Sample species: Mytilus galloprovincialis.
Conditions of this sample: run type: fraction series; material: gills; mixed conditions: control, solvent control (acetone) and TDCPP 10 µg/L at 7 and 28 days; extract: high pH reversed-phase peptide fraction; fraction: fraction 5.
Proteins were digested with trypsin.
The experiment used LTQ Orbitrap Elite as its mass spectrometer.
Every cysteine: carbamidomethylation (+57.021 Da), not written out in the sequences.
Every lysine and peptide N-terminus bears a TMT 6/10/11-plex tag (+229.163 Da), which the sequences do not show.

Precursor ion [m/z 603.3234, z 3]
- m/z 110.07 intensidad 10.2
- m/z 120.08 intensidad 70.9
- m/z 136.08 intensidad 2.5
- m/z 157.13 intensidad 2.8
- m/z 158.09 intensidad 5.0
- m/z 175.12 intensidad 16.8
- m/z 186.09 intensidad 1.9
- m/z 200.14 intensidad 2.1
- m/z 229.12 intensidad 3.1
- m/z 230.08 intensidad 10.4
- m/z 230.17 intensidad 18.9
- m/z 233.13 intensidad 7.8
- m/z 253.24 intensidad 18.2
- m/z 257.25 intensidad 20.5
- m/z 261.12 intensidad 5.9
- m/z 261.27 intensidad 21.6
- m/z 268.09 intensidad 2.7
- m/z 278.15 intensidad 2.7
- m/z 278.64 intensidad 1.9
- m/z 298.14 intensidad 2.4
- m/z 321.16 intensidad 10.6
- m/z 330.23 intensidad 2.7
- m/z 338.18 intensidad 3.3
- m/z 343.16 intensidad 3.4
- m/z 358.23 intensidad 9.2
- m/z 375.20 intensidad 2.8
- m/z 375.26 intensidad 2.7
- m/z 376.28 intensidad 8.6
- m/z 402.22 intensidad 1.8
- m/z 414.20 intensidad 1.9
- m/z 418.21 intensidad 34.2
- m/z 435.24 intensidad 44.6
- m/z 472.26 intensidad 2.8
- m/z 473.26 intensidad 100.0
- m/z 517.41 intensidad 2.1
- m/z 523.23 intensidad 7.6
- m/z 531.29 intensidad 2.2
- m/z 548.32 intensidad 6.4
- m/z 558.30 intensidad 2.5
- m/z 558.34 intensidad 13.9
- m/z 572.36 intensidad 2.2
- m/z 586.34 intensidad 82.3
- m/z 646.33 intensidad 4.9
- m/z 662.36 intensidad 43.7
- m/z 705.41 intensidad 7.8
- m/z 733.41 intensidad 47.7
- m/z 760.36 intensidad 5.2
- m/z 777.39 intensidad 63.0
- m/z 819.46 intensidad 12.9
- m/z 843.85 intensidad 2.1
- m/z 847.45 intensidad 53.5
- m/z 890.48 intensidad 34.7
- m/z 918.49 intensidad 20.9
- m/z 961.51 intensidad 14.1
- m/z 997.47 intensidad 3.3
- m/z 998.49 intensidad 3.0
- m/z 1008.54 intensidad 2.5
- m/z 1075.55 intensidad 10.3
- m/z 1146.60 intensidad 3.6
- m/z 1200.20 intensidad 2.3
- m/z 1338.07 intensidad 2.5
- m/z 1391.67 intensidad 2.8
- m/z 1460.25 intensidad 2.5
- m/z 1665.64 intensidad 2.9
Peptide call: QDIFNAIDNIPYR
Assignment confidence: 99%
Modified residues: only the fixed ones
Molecular formula: C79[13C]4H127N20[15N]O24
Theoretical neutral mass: 1806.9467 Da
Explained intensity: 85%
Protein: Collagen, type VI, alpha (MGAL_10B022863, A0A8B6H779)
Position in protein: 2136-2148
Species: Mytilus galloprovincialis
Precursor neutral mass: 1806.948 Da
Order taken from the database: none
Fragment annotation:
m/z 120.08: Imm-F
m/z 136.08: Imm-Y
m/z 158.09: y1-NH3
m/z 175.12: y1
m/z 186.09: int(NA)
m/z 229.12: int(DI)
m/z 230.08: int(DN)
m/z 230.17: intact tag
m/z 233.13: int(PY-CO)
m/z 261.12: int(PY)
m/z 321.16: y2-NH3
m/z 330.23: a1
m/z 338.18: y2
m/z 343.16: int(IDN)
m/z 358.23: b1
m/z 375.20: int(IFN)
m/z 414.20: int(NAID)
m/z 418.21: y3-NH3
m/z 435.24: y3
m/z 472.26: y8-H2O++
m/z 473.26: b2
m/z 531.29: y4-NH3
m/z 548.32: y4
m/z 558.34: a3
m/z 586.34: b3
m/z 662.36: y5
m/z 705.41: a4
m/z 733.41: b4
m/z 760.36: y6-NH3
m/z 777.39: y6
m/z 819.46: a5
m/z 847.45: b5
m/z 890.48: y7
m/z 918.49: b6
m/z 961.51: y8
m/z 1075.55: y9
m/z 1146.60: b8